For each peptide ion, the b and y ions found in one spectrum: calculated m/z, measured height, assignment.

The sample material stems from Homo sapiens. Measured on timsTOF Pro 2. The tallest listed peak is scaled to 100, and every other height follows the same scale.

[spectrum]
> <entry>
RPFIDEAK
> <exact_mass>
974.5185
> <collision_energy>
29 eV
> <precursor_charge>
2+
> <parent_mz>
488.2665
m/z (Th), I (%), ion
218.15, 30.3, y2
254.16, 58.7, b2
347.19, 6.5, y3
401.23, 29.0, b3
462.22, 18.1, y4
514.31, 51.6, b4
575.30, 44.5, y5
629.34, 85.8, b5
758.38, 100.0, b6
819.42, 19.4, y7
829.42, 6.5, b7

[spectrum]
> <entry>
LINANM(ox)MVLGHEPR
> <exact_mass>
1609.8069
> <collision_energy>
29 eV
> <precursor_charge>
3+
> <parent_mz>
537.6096
m/z (Th), I (%), ion
201.11, 73.8, y3++
272.17, 60.6, y2
341.22, 36.1, b3
401.21, 35.3, y3
412.26, 49.2, b4
538.27, 82.0, y4
595.29, 68.0, y5
635.81, 92.6, y11++
673.33, 85.3, b6
692.83, 100.0, y12++
708.38, 68.8, y6
807.45, 39.4, y7
938.49, 51.7, y8
1085.52, 47.5, y9
1199.57, 61.5, y10

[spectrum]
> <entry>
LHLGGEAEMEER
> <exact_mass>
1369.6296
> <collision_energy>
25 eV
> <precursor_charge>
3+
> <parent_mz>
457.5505
m/z (Th), I (%), ion
304.16, 8.6, y2
421.26, 23.4, b4
433.20, 78.9, y3
478.28, 38.3, b5
504.21, 51.6, y9++
564.24, 88.3, y4
607.32, 100.0, b6
678.36, 43.0, b7
693.29, 65.6, y5
764.32, 24.2, y6
807.40, 18.0, b8

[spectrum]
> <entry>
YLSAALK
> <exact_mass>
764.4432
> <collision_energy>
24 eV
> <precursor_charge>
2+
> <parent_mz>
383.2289
m/z (Th), I (%), ion
260.20, 28.8, y2
331.23, 22.9, y3
402.27, 33.2, y4
489.30, 100.0, y5
602.39, 49.3, y6
619.34, 18.1, b6